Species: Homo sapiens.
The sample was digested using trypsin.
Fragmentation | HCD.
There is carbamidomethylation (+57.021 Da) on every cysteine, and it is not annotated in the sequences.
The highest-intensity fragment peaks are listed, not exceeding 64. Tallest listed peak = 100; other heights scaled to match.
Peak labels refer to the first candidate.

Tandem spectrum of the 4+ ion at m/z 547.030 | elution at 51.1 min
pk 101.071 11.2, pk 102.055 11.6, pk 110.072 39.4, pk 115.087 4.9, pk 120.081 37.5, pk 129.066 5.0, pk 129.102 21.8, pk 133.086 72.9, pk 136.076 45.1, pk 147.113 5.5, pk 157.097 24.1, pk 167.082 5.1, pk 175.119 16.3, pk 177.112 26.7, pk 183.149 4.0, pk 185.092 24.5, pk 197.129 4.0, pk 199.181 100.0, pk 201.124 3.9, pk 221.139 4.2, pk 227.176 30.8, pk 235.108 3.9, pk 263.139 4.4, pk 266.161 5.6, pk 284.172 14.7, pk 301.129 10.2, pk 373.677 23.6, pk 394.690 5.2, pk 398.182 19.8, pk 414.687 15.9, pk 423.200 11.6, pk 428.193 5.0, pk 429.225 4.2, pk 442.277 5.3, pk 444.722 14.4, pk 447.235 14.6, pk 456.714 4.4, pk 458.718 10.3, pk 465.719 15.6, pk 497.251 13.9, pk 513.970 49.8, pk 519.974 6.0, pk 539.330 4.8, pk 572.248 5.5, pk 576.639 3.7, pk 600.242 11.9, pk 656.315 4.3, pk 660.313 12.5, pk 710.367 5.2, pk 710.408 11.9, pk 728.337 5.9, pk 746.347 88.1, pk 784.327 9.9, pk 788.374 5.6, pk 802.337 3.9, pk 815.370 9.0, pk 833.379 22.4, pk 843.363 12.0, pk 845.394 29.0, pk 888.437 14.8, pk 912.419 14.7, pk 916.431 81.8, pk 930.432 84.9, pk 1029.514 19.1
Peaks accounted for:
147.113 → y1
284.172 → y2
447.235 → y3
746.347 → y6
373.677 → y6^2
833.379 → y7
930.432 → y8
465.719 → y8^2
227.176 → b2
129.102 → y1-H2O
266.161 → y2-H2O
429.225 → y3-H2O
728.337 → y6-H2O
815.370 → y7-H2O
912.419 → y8-H2O
456.714 → y8-H2O^2
199.181 → a2
129.066 → internal GA
157.097 → internal PS-CO
167.082 → internal PS-H2O
185.092 → internal PS
263.139 → internal VY
301.129 → internal YH
398.182 → internal PYH
497.251 → internal PYHV
600.242 → internal PSDYH
660.313 → internal PYHVY
788.374 → internal PYHVYQ
101.071 → immonium Q
110.072 → immonium H
136.076 → immonium Y
Likeliest peptide: LLPYHVYQGALPSPSDYHK
P(correct): 90%
Elemental formula: C103H149N25O28; Calculated mass: 2184.1004 Da; Bonds covered: 7 of 18; Protein match: BRD4-interacting chromatin-remodeling complex-associated protein (BICRA, Q9NZM4); Location: 1114-1132; Protein's organism: Homo sapiens; Residues whose order the peaks leave open: P3-L11, P14-D16